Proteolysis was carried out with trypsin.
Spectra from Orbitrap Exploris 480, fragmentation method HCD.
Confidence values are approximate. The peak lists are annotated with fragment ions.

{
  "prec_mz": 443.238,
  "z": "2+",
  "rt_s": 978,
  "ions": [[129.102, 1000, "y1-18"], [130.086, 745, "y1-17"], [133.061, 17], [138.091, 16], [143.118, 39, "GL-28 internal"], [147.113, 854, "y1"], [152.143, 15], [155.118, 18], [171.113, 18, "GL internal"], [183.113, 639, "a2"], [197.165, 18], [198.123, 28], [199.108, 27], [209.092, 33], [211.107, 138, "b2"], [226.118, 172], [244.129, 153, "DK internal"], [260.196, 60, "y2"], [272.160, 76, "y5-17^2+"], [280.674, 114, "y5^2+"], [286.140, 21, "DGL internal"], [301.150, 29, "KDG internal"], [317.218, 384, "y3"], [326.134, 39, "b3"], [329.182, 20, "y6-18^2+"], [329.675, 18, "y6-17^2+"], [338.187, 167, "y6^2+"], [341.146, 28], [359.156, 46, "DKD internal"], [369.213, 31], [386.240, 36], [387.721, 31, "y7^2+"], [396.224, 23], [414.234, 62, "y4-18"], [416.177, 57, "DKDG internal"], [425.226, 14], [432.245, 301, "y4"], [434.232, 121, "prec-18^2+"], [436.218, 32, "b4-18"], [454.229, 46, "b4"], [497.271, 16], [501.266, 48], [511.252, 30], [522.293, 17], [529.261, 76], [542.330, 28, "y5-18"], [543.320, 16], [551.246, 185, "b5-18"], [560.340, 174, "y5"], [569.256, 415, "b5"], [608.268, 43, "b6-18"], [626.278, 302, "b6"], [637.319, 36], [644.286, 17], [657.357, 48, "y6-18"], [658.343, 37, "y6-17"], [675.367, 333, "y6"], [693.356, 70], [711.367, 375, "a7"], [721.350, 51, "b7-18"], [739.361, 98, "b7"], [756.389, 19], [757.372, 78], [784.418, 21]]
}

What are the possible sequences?
(pyro)-EVDKDGLK, fairly confident, 90%

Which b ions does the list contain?
b2, b3, b4, b5, b6 and b7.

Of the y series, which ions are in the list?
y1, y2, y3, y4, y5, y6 and y7.

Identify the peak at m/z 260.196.
At m/z 260.196 the ion is y2, which denotes the last 2 residues (LK), charge 1+.

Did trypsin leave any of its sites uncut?
n = 1; after K4.